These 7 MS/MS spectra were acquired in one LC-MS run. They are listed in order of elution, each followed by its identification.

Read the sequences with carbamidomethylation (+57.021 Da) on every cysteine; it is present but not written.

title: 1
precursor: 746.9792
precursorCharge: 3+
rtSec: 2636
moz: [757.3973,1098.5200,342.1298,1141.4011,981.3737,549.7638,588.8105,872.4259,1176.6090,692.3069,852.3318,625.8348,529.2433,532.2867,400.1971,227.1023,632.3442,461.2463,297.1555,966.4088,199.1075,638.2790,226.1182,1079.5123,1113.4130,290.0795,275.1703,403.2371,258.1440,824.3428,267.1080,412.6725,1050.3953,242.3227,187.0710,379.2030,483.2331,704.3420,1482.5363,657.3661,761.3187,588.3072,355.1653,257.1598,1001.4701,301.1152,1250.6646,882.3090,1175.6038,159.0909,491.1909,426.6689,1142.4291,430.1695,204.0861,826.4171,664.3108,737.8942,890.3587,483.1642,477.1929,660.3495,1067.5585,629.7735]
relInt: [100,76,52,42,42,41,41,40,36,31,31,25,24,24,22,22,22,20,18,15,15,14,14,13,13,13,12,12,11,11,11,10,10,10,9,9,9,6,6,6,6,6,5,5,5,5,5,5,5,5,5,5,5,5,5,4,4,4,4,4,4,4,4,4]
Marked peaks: 275.1703: y2; 461.2463: y3; 532.2867: y4; 660.3495: y5; 757.3973: y6; 379.2030: y6++; 872.4259: y7; 1001.4701: y8; 1098.5200: y9; 549.7638: y9++; 629.7735: y10++; 400.1971: b3; 529.2433: b4; 692.3069: b5; 852.3318: b6; 426.6689: b6++; 981.3737: b7; 491.1909: b7++; 1141.4011: b8; 1482.5363: b11; 257.1598: y2-H2O; 258.1440: y2-NH3; 664.3108: a5; 824.3428: a6; 1113.4130: a8; 199.1075: internal PE-CO; 226.1182: internal PQ; 227.1023: internal PE; 267.1080: internal HE; 290.0795: internal CE; 297.1555: internal PQA; 342.1298: internal PED; 430.1695: internal YHE; 483.2331: internal PQAW; 638.2790: internal PEDPQA; 159.0909: imm W
Likeliest peptide: VYHEYCECPEDPQAWQK 0.99
Calculated monoisotopic mass: 2237.9146 Da
Share of listed intensity explained: 73%
Bonds covered: 13 of 16
Neutral mass: 2237.916 Da

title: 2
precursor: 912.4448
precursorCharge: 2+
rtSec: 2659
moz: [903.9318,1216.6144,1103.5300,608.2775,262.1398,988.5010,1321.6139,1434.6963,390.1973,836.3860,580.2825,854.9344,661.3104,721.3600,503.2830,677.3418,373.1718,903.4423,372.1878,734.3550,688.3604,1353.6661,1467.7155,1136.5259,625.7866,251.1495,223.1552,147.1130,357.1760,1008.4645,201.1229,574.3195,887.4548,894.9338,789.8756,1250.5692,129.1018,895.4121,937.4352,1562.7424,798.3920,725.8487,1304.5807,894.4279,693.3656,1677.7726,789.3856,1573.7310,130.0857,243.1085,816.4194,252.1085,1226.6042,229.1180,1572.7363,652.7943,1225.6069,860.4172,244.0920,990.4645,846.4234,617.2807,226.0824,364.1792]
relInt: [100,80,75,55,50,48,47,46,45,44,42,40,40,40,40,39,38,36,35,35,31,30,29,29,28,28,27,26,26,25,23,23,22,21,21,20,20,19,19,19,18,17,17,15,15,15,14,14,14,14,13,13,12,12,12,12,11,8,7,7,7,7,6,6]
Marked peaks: 147.1130: y1; 262.1398: y2; 390.1973: y3; 503.2830: y4; 574.3195: y5; 688.3604: y6; 816.4194: y7; 887.4548: y8; 988.5010: y9; 1103.5300: y10; 1216.6144: y11; 1353.6661: y12; 677.3418: y12++; 1467.7155: y13; 734.3550: y13++; 798.3920: y14++; 854.9344: y15++; 229.1180: b2; 357.1760: b3; 608.2775: b5; 721.3600: b6; 836.3860: b7; 937.4352: b8; 1008.4645: b9; 1136.5259: b10; 1250.5692: b11; 625.7866: b11++; 1321.6139: b12; 661.3104: b12++; 1434.6963: b13; 1562.7424: b14; 1677.7726: b15; 129.1018: y1-H2O; 130.0857: y1-NH3; 372.1878: y3-H2O; 373.1718: y3-NH3; 725.8487: y13-NH3++; 789.3856: y14-H2O++; 789.8756: y14-NH3++; 846.4234: y15-NH3++; 990.4645: b9-H2O; 617.2807: b11-NH3++; 1304.5807: b12-NH3; 652.7943: b12-NH3++; 201.1229: a2; 580.2825: a5; 693.3656: a6; 903.4423: prec-H2O++; 903.9318: prec-NH3++; 223.1552: internal HL-CO; 243.1085: internal QN; 244.0920: internal QD; 251.1495: internal HL; 252.1085: internal NH
Likeliest peptide: DLQNHLDTAQNALQDK 0.99
Calculated monoisotopic mass: 1822.8810 Da
Share of listed intensity explained: 93%
Bonds covered: 15 of 15
Neutral mass: 1822.875 Da

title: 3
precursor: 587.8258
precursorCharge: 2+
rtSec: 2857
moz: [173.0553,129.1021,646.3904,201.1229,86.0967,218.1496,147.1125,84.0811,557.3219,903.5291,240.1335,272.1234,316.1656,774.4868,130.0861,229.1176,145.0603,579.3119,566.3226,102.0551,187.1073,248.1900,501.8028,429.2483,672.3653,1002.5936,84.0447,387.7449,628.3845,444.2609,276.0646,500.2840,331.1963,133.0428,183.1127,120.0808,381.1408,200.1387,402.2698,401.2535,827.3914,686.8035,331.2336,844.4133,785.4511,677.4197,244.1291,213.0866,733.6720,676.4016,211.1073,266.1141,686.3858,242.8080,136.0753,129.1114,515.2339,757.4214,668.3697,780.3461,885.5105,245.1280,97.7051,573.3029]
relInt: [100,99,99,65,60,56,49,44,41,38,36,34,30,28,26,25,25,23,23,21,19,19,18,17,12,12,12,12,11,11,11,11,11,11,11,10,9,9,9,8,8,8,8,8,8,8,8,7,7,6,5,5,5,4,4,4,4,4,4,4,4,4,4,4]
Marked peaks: 147.1125: y1; 218.1496: y2; 331.2336: y3; 402.2698: y4; 646.3904: y6; 774.4868: y7; 387.7449: y7++; 903.5291: y8; 1002.5936: y9; 501.8028: y9++; 173.0553: b1; 272.1234: b2; 844.4133: b7; 129.1021: y1-H2O; 130.0861: y1-NH3; 200.1387: y2-H2O; 201.1229: y2-NH3; 885.5105: y8-H2O; 827.3914: b7-NH3; 145.0603: a1; 244.1291: a2; 579.3119: prec-NH3++; 211.1073: internal VE-H2O; 229.1176: internal VE; 245.1280: internal PF; 316.1656: internal PFA; 429.2483: internal PFAI; 444.2609: internal KPFA; 500.2840: internal PFAIA; 84.0447: imm E-H2O; 84.0811: imm K-NH3; 86.0967: imm L/I; 102.0551: imm E; 120.0808: imm F
Likeliest peptide: [Carbamyl]-EVEKPFAIAK 0.99
Calculated monoisotopic mass: 1173.6394 Da
Share of listed intensity explained: 76%
Bonds covered: 8 of 9
Neutral mass: 1173.637 Da

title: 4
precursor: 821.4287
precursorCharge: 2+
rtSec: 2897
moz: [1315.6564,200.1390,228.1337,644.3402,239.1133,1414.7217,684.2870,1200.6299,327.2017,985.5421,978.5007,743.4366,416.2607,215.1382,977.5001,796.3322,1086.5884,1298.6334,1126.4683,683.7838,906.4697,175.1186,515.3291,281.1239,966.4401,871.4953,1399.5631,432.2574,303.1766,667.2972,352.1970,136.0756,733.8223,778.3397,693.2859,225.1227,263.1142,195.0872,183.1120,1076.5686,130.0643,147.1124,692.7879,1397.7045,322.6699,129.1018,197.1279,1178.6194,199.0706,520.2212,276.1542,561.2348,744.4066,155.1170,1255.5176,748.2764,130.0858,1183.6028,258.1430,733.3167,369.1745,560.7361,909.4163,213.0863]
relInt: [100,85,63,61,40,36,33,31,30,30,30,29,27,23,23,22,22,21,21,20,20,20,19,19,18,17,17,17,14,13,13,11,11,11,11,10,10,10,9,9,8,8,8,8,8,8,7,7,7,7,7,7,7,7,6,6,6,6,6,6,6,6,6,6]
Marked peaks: 175.1186: y1; 303.1766: y2; 416.2607: y3; 515.3291: y4; 743.4366: y6; 871.4953: y7; 985.5421: y8; 1086.5884: y9; 1200.6299: y10; 1315.6564: y11; 1414.7217: y12; 228.1337: b2; 327.2017: b3; 1183.6028: y10-NH3; 1298.6334: y11-NH3; 1397.7045: y12-NH3; 200.1390: a2
Likeliest peptide: NLVDNTNQVEVLQR 0.99
Calculated monoisotopic mass: 1640.8482 Da
Share of listed intensity explained: 47%
Bonds covered: 11 of 13
Neutral mass: 1640.843 Da

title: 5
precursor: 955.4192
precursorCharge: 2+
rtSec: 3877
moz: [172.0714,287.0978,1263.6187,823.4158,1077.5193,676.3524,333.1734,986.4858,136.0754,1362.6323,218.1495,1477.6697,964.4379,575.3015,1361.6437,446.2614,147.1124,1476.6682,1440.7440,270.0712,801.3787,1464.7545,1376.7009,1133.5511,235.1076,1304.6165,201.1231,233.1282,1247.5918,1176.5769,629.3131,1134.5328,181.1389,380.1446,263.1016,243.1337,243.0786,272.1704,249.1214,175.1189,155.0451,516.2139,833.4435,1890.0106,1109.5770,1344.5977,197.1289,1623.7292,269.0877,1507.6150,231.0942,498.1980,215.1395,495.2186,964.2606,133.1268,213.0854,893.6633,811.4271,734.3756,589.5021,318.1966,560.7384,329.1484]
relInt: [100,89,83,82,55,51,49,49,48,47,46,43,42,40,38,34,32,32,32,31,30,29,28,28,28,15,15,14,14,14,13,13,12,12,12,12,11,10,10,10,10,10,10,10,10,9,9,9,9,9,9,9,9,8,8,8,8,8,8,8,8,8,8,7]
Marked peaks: 147.1124: y1; 218.1495: y2; 333.1734: y3; 446.2614: y4; 575.3015: y5; 676.3524: y6; 823.4158: y7; 986.4858: y8; 1133.5511: y9; 1247.5918: y10; 1304.6165: y11; 1361.6437: y12; 1476.6682: y13; 1623.7292: y14; 172.0714: b2; 287.0978: b3; 201.1231: y2-NH3; 1344.5977: y12-NH3; 155.0451: b2-NH3; 269.0877: b3-H2O; 270.0712: b3-NH3; 215.1395: internal EL-CO; 235.1076: internal DF-CO; 243.1337: internal EL; 249.1214: internal FT; 263.1016: internal DF; 136.0754: imm Y; 1477.6697: y13 13C
Likeliest peptide: NGDFDGGNFYFTELDAK 0.99
Calculated monoisotopic mass: 1908.8166 Da
Share of listed intensity explained: 60%
Bonds covered: 15 of 16
Neutral mass: 1908.824 Da

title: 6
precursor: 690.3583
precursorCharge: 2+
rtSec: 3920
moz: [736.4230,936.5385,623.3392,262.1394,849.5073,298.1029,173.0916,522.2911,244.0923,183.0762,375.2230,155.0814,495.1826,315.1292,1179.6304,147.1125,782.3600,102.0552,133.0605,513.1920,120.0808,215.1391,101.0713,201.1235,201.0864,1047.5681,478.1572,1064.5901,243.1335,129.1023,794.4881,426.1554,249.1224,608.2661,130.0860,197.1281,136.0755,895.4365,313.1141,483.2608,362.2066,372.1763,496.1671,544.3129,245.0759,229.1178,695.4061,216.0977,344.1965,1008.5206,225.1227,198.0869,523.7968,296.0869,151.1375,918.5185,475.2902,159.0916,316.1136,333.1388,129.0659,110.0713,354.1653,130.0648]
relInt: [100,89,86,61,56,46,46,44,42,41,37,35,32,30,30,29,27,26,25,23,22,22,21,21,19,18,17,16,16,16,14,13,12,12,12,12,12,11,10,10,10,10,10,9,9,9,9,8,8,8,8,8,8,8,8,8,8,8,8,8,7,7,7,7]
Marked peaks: 147.1125: y1; 262.1394: y2; 375.2230: y3; 522.2911: y4; 623.3392: y5; 736.4230: y6; 849.5073: y7; 936.5385: y8; 1064.5901: y9; 1179.6304: y10; 201.0864: b2; 316.1136: b3; 129.1023: y1-H2O; 130.0860: y1-NH3; 1047.5681: y9-NH3; 523.7968: y9-H2O++; 183.0762: b2-H2O; 298.1029: b3-H2O; 513.1920: b5-H2O; 102.0552: a1; 173.0916: a2; 197.1281: internal LT-H2O; 198.0869: internal QS-H2O; 201.1235: internal SL; 215.1391: internal LT; 216.0977: internal QS; 229.1178: internal ID; 244.0923: internal DQ; 249.1224: internal TF; 315.1292: internal ADQ; 344.1965: internal LTF-H2O; 362.2066: internal LTF; 475.2902: internal LLTF; 101.0713: imm Q; 120.0808: imm F
Likeliest peptide: EADQSLLTFIDK 0.99
Calculated monoisotopic mass: 1378.6980 Da
Share of listed intensity explained: 74%
Bonds covered: 10 of 11
Neutral mass: 1378.702 Da

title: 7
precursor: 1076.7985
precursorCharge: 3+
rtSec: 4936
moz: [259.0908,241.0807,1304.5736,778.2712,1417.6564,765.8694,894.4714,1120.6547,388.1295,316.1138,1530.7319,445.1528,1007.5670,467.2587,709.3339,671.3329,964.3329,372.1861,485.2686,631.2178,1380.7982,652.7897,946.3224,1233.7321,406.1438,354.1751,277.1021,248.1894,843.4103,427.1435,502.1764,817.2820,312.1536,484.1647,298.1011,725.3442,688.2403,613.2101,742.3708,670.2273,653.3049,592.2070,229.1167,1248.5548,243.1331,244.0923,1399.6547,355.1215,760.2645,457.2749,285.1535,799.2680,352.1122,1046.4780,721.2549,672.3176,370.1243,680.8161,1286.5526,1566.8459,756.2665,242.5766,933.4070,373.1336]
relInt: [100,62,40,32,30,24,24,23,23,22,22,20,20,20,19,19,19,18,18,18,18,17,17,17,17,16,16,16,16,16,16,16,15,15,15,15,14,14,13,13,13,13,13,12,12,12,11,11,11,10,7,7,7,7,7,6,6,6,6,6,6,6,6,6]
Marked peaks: 277.1021: y2; 406.1438: y3; 592.2070: y5; 721.2549: y6; 778.2712: y7; 964.3329: y9; 285.1535: b3; 372.1861: b4; 485.2686: b5; 671.3329: b7; 742.3708: b8; 843.4103: b9; 1304.5736: b13; 1417.6564: b14; 1530.7319: b15; 259.0908: y2-H2O; 388.1295: y3-H2O; 760.2645: y7-H2O; 946.3224: y9-H2O; 354.1751: b4-H2O; 467.2587: b5-H2O; 725.3442: b8-NH3; 1286.5526: b13-H2O; 1399.6547: b14-H2O; 457.2749: a5; 229.1167: internal VE; 243.1331: internal EL; 244.0923: internal GEG; 298.1011: internal EEG-H2O; 316.1138: internal EEG; 373.1336: internal EGEG; 445.1528: internal EEGE
Likeliest peptide: AVNSLGEATCTAELIVETM[Oxidation]EEGEGEGEEEE 0.90
Calculated monoisotopic mass: 3227.3493 Da
Share of listed intensity explained: 56%
Bonds covered: 15 of 29
Neutral mass: 3227.374 Da

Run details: Sample source (organism): Homo sapiens. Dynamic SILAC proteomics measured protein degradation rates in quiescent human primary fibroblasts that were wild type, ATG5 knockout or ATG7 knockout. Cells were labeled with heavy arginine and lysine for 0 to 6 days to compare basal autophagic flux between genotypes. Sample conditions: strain: HCA2-hTert; material: primary fibroblasts; genotype: wild type; treatment: heavy SILAC labeling (13C6 Arg, 13C6 Lys); time: 4 days of labeling; medium: SILAC MEM with 15% dialyzed FBS; setting: confluent quiescent culture; fraction: 3. Fragmentation type: HCD.